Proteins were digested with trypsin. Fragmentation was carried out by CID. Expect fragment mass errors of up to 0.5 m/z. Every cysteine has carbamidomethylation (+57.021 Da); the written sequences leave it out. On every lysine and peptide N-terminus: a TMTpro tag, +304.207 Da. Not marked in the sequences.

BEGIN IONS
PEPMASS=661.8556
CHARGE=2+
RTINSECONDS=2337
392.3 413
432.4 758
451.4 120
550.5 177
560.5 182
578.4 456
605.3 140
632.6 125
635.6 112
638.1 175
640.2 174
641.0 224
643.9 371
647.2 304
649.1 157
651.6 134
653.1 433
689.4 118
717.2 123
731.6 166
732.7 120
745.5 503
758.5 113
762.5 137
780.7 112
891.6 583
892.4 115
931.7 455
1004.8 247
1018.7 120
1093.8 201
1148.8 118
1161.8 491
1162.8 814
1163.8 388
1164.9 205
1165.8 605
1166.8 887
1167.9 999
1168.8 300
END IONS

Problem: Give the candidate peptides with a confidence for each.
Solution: SWPSELGSR (99%)

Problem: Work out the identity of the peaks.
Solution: 392.3 b1, 432.4 y4, 550.5 a2, 560.5 b2-H2O, 578.4 b2, 653.1 parent-H2O++, 745.5 y7, 762.5 b4, 891.6 b5, 931.7 y8, 1004.8 b6, 1148.8 b8

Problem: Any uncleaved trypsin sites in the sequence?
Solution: No site was missed.